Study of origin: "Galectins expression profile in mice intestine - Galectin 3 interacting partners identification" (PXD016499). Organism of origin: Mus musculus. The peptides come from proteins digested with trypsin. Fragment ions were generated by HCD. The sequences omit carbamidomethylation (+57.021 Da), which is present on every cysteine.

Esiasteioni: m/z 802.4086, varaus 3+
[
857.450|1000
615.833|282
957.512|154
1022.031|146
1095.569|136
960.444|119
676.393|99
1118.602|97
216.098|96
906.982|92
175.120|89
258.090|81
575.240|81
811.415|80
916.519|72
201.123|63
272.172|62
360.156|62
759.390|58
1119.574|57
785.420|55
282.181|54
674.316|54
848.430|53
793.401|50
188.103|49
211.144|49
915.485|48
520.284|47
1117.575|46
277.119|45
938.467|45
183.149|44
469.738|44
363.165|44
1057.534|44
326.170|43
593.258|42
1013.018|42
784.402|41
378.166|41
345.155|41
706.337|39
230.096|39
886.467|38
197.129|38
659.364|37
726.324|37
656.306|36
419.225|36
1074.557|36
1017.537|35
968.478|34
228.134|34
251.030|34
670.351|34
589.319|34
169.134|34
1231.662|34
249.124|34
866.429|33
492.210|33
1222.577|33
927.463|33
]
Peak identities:
ion	m/z
y1	175.120
y4	520.284
y5	676.393
y9	1074.557
y11(2+)	615.833
y14(2+)	759.390
y16(2+)	857.450
y17(2+)	906.982
y18(2+)	957.512
y19(2+)	1022.031
y20(2+)	1095.569
b2	216.098
b3	363.165
b4	492.210
b5	593.258
y5-NH3	659.364
y9-NH3	1057.534
y19-H2O(2+)	1013.018
b3-H2O	345.155
b5-H2O	575.240
b6-H2O	674.316
a2	188.103
internal VP-CO	169.134
internal VP	197.129
internal TV	201.123
internal TF	249.124
internal FE	277.119
internal TFE-H2O	360.156
internal TFE	378.166
Possible identities:
  NTFETVPVTADGVPVSDRPFTR - secure
Modifications: none; Chemical formula: C106H165N29O35; Matched intensity: 64%; Bonds covered: 11 of 21; Protein match: Disco-interacting protein 2 homolog A (Dip2a, Q8BWT5); Location: 720-741; Taxon: Mus musculus